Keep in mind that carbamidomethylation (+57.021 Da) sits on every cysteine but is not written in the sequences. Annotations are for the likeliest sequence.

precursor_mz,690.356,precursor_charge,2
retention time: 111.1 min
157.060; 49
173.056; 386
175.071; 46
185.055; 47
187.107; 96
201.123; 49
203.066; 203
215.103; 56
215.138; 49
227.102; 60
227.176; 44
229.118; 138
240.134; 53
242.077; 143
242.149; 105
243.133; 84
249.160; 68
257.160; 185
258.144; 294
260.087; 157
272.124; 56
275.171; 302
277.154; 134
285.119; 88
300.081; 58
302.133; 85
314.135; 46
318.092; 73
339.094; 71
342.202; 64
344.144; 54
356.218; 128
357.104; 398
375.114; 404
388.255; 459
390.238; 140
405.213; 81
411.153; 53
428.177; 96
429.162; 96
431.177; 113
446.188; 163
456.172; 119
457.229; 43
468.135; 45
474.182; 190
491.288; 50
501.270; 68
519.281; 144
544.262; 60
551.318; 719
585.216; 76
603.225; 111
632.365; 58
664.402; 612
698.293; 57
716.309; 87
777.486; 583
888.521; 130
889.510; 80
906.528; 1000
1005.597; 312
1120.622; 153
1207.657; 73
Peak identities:
275.171 y2
388.255 y3
551.318 y4
664.402 y5
777.486 y6
906.528 y7
1005.597 y8
1120.622 y9
1207.657 y10
173.056 b2
260.087 b3
375.114 b4
474.182 b5
603.225 b6
716.309 b7
257.160 y2-H2O
258.144 y2-NH3
888.521 y7-H2O
889.510 y7-NH3
242.077 b3-H2O
357.104 b4-H2O
456.172 b5-H2O
585.216 b6-H2O
698.293 b7-H2O
446.188 a5
175.071 internal-DS-CO
185.055 internal-DS-H2O
187.107 internal-DV-CO
201.123 internal-VE-CO
203.066 internal-DS
215.103 internal-DV
215.138 internal-EI-CO
227.176 internal-IL
229.118 internal-VE
242.149 internal-LQ
243.133 internal-EI
249.160 internal-LY-CO
277.154 internal-LY
300.081 internal-DSD-H2O
302.133 internal-SDV
318.092 internal-DSD
342.202 internal-VEI
344.144 internal-DVE
356.218 internal-EIL
390.238 internal-ILY
405.213 internal-YLQ
431.177 internal-SDVE
457.229 internal-DVEI
519.281 internal-EILY
Peptide: GDSDVEILYLQK
Conf.: 99%
Modifications: none | Chemical formula: C61H98N14O22 | Monoisotopic mass: 1378.6980 Da | Intensity explained: 91% | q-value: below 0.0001 | Protein: DNA-directed RNA polymerase subunit alpha (rpoA, O66483) | Observed mass: 1378.697 Da

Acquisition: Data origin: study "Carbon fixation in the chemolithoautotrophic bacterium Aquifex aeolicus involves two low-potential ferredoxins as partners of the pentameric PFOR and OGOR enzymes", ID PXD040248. The analysed material came from Aquifex aeolicus. Cleaved with trypsin. Spectra were recorded on Q Exactive using HCD fragmentation.